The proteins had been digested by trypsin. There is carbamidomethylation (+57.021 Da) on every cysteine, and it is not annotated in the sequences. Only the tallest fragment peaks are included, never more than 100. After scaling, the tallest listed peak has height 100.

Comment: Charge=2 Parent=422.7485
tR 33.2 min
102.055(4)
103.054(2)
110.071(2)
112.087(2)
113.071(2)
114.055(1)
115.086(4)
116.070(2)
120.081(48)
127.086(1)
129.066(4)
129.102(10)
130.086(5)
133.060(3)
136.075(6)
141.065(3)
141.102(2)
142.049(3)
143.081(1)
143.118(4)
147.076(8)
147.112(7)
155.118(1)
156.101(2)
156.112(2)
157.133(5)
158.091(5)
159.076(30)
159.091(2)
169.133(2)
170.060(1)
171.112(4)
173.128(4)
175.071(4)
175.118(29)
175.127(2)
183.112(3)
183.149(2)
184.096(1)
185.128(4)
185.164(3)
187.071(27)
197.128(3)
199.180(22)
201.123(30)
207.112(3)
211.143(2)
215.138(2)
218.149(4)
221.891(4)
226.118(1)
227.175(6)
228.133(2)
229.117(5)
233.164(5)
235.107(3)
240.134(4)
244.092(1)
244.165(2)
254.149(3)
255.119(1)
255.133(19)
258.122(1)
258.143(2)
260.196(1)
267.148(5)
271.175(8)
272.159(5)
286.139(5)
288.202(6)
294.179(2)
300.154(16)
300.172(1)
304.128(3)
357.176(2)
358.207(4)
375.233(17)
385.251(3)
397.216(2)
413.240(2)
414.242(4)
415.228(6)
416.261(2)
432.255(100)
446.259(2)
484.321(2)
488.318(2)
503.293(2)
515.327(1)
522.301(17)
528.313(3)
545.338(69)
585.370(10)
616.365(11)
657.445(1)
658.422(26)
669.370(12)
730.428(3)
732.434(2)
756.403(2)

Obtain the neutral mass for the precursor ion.
Using (m/z − 1.00728) × 2, the mass is 843.482 Da.

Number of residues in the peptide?
Length: 8 residues.

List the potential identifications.
N[Deamidated]ALIGSLR
Est. probability: 99%

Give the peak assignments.
112.087  R-NH3 immonium
143.118  int IG-CO
157.133  int AL-CO
158.091  y1-NH3
159.076  a2
171.112  int IG
173.128  int SL-CO
175.118  y1
183.112  int SL-H2O
185.128  int AL
187.071  b2
199.180  int LI-CO
201.123  int SL
227.175  int LI
240.134  int IGS-H2O
258.143  int IGS
271.175  y2-NH3
272.159  a3
288.202  y2
300.154  b3
358.207  y3-NH3
375.233  y3
413.240  b4
414.242  y4-H2O
415.228  y4-NH3
432.255  y4
528.313  y5-NH3
545.338  y5
658.422  y6